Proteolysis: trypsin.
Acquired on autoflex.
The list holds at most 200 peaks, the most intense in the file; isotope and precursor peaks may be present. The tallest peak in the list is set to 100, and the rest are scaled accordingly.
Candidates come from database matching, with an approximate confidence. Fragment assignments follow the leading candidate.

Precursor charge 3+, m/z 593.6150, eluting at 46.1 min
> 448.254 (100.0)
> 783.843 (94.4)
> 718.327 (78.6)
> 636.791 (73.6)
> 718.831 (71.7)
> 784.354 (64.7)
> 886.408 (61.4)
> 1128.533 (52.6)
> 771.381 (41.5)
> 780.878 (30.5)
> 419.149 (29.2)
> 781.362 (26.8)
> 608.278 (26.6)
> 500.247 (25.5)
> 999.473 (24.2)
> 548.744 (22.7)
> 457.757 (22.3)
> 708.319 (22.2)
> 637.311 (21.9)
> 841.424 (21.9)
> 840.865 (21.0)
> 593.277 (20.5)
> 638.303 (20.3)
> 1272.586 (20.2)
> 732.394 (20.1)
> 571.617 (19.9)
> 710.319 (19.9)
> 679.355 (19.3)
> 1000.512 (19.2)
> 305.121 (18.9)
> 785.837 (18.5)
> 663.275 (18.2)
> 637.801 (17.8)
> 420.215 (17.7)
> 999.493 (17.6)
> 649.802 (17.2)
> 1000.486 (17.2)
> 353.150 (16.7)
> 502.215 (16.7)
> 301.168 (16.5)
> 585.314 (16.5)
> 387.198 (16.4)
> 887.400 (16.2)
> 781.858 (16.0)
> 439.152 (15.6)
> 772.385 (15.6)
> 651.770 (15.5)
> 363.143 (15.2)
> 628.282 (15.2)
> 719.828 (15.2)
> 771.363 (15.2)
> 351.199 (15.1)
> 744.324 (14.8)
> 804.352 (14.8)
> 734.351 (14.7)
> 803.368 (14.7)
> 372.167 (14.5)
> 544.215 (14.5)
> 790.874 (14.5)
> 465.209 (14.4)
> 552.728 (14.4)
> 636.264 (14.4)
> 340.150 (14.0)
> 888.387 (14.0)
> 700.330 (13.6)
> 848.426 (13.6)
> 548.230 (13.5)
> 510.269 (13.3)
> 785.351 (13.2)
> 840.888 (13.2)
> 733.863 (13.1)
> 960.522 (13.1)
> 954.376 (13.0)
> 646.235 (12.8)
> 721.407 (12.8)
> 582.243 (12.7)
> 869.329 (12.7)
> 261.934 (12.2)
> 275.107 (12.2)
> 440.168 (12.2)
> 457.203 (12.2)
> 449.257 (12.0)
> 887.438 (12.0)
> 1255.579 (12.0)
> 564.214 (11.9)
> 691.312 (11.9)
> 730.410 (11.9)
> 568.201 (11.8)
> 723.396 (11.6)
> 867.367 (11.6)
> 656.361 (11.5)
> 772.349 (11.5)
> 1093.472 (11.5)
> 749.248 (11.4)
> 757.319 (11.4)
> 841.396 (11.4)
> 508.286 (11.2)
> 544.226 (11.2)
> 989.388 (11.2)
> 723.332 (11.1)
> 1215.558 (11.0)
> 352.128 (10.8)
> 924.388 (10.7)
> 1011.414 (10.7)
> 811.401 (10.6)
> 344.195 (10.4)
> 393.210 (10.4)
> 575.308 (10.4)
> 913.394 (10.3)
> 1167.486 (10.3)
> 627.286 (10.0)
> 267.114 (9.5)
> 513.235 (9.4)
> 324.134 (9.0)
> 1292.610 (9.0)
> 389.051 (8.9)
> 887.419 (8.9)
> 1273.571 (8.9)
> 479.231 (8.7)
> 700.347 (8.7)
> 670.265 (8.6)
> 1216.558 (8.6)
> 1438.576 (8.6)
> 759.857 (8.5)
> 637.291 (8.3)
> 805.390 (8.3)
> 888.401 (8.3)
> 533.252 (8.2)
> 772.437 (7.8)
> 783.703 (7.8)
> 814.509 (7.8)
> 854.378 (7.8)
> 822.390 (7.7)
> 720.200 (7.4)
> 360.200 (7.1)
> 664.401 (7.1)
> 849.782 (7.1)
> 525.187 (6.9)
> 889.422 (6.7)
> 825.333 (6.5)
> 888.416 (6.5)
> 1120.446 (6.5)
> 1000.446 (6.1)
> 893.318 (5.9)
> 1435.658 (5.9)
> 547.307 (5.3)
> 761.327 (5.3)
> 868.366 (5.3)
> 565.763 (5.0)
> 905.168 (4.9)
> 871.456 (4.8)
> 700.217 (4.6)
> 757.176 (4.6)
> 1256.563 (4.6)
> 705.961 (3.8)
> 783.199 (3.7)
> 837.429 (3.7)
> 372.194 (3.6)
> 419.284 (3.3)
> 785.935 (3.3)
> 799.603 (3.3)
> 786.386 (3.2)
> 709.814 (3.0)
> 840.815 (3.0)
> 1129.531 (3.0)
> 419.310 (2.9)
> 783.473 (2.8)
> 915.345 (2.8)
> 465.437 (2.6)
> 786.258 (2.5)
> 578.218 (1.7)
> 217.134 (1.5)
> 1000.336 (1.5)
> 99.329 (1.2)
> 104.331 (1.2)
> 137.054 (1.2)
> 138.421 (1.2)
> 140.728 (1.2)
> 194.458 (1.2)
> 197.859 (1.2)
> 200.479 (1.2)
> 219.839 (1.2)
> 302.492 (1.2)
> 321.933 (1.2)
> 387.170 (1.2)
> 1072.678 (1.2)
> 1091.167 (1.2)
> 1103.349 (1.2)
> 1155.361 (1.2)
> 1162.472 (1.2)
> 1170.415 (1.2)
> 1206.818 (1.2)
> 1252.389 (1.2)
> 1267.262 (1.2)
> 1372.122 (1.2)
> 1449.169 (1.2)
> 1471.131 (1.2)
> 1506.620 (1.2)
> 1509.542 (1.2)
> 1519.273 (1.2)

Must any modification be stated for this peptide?
No modifications to list.

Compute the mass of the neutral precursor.
The m/z less the proton mass (1.00728), all multiplied by 3, is 1777.823 Da.

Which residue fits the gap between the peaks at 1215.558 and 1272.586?
Delta = 57.028; match: glycine (G) (residue mass 57.021).

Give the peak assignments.
y4 at 448.254, y14^2 at 783.843, y13^2 at 718.327, y12^2 at 636.791, y13^2 13C at 718.831, y8 at 886.408, y10 at 1128.533, y7 at 771.381, y11^2 at 608.278, y9^2 at 500.247, y12 at 1272.586, y9 at 999.493, y5 at 585.314, y7 13C at 772.385, y12-NH3^2 at 628.282, y3 at 351.199, y6 at 700.330, y4 13C at 449.257, y12-NH3 at 1255.579, y11 at 1215.558, b3 at 344.195, y8 13C at 887.419, y11 13C at 1216.558, y12^2 13C at 637.291, y13 at 1435.658, y13-NH3^2 at 709.814, y10 13C at 1129.531

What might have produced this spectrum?
VLMYGSELDADHPGFK
Estimated probability: 0.99
Close rivals: none

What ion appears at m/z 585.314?
Ion: y5. m/z: 585.314. Corresponds to the last 5 residues (HPGFK), charge 1+.